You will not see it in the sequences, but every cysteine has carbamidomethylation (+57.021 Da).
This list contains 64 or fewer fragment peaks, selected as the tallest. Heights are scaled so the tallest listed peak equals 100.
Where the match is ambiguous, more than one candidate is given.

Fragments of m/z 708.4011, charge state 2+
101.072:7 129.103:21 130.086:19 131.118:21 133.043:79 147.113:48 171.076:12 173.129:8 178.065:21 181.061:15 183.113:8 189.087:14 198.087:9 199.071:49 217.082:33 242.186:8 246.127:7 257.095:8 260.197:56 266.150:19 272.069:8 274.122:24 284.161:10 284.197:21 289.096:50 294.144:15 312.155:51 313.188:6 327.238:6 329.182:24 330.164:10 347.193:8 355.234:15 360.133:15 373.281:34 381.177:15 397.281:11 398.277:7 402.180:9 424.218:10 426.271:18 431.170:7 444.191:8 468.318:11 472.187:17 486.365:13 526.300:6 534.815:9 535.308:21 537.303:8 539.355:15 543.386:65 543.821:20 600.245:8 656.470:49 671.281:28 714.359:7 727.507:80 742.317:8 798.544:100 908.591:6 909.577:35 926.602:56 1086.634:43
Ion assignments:
* 101.072 = Q immonium
* 129.103 = y1-H2O+
* 130.086 = y1-NH3+
* 133.043 = C(cam) immonium
* 147.113 = y1+
* 189.087 = a2+
* 199.071 = b2-H2O+
* 217.082 = b2+
* 242.186 = y2-H2O+
* 246.127 = int. LC-CO
* 260.197 = y2+
* 274.122 = int. LC
* 284.197 = int. LGL
* 289.096 = int. CQ
* 312.155 = b3-H2O+
* 313.188 = int. AALG
* 330.164 = b3+
* 355.234 = int. ALGL
* 360.133 = int. CQA
* 373.281 = y3+
* 397.281 = int. LGLI
* 402.180 = int. LCQ
* 431.170 = int. CQAA
* 472.187 = b4-H2O+
* 486.365 = y4+
* 535.308 = y10-NH3++
* 543.386 = y5+
* 543.821 = y10++
* 600.245 = b5-H2O+
* 656.470 = y6+
* 671.281 = b6-H2O+
* 727.507 = y7+
* 742.317 = b7-H2O+
* 798.544 = y8+
* 909.577 = y9-NH3+
* 926.602 = y9+
* 1086.634 = y10+
Top candidate: ESLCQAALGLILK 99%
PTMs: only the fixed ones
Calculated mass: 1414.7854 Da
Precursor mass error: +1.6 ppm
Share of listed intensity explained: 78%
Backbone bonds with an ion: 11 of 12
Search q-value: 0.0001
Observed mass: 1414.788 Da

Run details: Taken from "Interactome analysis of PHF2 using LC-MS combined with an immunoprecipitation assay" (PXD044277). The biological material was derived from Homo sapiens. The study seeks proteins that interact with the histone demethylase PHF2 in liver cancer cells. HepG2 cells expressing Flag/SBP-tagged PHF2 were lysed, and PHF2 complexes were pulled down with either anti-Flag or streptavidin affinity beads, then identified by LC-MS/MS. The proteins underwent trypsin digestion. The instrument in this experiment was Q Exactive; ions were fragmented by HCD.